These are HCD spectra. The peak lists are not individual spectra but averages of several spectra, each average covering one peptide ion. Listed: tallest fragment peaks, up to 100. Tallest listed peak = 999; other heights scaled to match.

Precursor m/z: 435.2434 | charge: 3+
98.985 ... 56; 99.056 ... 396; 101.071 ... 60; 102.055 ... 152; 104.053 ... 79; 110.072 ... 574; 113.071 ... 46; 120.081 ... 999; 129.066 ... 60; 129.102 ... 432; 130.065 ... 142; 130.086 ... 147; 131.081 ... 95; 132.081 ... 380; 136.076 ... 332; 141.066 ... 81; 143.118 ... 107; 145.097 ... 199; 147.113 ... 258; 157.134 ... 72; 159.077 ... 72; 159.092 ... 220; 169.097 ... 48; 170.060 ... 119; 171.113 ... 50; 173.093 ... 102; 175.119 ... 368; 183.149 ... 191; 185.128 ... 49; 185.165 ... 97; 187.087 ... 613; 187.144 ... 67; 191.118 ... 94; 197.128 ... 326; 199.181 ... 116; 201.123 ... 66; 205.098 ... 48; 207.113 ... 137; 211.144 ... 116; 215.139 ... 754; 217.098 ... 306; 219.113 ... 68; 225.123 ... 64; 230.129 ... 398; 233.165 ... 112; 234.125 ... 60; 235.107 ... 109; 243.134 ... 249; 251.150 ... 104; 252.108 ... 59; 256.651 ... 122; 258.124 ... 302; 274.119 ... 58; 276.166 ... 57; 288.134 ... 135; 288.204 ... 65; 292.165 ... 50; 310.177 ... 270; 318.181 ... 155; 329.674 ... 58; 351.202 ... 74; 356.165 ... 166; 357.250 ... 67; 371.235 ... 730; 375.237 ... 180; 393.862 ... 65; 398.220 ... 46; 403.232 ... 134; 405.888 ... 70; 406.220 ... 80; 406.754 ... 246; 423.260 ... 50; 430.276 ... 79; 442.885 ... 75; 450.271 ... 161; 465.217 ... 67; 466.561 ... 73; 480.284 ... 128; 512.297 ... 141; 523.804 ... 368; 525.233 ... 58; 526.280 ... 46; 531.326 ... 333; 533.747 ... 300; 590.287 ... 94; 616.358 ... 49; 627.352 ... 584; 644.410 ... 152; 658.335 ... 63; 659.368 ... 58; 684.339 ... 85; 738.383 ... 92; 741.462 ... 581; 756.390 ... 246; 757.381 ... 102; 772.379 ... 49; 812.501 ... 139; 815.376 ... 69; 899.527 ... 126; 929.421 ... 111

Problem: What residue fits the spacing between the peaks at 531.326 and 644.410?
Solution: The gap amounts to 113.084; the matching residue is leucine or isoleucine (L/I) at residue mass 113.084.

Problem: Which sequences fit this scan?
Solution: {"AWFSAPIKVER": 0.99}

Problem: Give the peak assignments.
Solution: 175.119 [y1], 403.232 [y3], 531.326 [y4], 644.410 [y5], 741.462 [y6], 371.235 [y6 2+], 812.501 [y7], 406.754 [y7 2+], 899.527 [y8], 450.271 [y8 2+], 523.804 [y9 2+], 258.124 [b2], 230.129 [a2], 102.055 [Imm-E], 120.081 [Imm-F], 159.092 [Imm-W]

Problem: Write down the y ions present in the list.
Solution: y1, y3, y4, y5, y6, y7, y8 and y9.

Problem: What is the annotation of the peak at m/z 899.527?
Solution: For m/z 899.527, the assignment is y8: the last 8 residues (SAPIKVER), charge 1+.